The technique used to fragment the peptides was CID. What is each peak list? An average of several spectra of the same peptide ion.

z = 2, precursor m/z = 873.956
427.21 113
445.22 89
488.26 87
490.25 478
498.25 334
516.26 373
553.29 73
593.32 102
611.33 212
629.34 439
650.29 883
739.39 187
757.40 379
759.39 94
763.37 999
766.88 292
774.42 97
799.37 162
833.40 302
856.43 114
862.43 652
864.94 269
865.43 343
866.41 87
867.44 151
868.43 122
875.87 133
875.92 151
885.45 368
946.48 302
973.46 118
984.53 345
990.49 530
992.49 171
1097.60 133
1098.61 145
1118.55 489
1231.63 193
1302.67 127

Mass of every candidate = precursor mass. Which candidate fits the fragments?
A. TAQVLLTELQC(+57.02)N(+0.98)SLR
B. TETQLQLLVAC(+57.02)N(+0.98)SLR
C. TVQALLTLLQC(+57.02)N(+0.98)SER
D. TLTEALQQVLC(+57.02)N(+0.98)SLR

D
Ion types: b and y; matched: 3 for A, 3 for B, 0 for C and 16 for D.

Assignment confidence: 99%
Ions assigned: b4-H2O at 427.21; b4 at 445.22; a5 at 488.26; y4 at 490.25; b5-H2O at 498.25; b5 at 516.26; b6-H2O at 611.33; b6 at 629.34; y5 at 650.29; b7-H2O at 739.39; b7 at 757.40; y6 at 763.37; y13++ at 766.88; y7 at 862.43; prec-H2O++ at 864.94; prec-NH3++ at 865.43; b8-H2O at 867.44; b8-NH3 at 868.43; b8 at 885.45; y8-NH3 at 973.46; b9 at 984.53; y8 at 990.49; b10 at 1097.60; b10 M+1 at 1098.61; y9 at 1118.55; y10 at 1231.63; y11 at 1302.67